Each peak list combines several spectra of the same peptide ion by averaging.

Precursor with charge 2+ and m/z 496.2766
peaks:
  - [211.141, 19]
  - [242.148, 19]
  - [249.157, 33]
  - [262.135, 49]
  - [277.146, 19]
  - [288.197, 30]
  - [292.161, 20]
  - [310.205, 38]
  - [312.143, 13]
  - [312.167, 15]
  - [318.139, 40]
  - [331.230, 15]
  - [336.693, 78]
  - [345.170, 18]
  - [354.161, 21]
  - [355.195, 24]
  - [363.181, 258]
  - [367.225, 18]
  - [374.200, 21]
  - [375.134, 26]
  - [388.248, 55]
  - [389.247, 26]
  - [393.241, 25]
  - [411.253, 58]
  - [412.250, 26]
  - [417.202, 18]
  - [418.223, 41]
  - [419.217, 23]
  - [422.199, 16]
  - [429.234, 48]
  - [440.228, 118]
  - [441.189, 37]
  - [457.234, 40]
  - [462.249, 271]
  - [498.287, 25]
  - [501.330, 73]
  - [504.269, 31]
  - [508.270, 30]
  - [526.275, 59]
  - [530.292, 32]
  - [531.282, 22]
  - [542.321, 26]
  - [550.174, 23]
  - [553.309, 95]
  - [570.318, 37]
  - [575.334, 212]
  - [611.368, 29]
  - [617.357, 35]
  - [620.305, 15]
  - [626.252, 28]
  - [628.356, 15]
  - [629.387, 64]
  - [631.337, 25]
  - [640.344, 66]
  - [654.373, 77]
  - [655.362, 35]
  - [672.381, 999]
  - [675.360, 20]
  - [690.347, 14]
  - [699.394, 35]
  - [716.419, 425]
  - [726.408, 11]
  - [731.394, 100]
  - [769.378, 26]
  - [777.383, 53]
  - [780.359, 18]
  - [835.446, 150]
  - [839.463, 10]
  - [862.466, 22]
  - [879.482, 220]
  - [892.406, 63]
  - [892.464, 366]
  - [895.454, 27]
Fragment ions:
mz,ion
211.14,internal PI
262.14,y2
292.16,a3
310.21,internal PIV
318.14,internal GYP
336.69,y6(2+)
345.17,y3-H2O
363.18,y3
374.20,internal YPI
411.25,internal PIVT
412.25,internal PIVT M+1
417.20,b4
418.22,y7(2+)
429.23,internal IVTD
462.25,y4
526.28,internal PIVTD
530.29,b5
575.33,y5
654.37,y6-H2O
655.36,y6-NH3
672.38,y6
835.45,y7
892.46,y8
Putative peptide: VGYPIVTDK
How sure: very high
Molecular formula: C46H74N10O14
Monoisotopic mass: 990.5386 Da
Bond coverage: 7 of 8
Residues the ladder does not order: D8-K9

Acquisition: This one is from Zea mays. Fragmentation type: CID.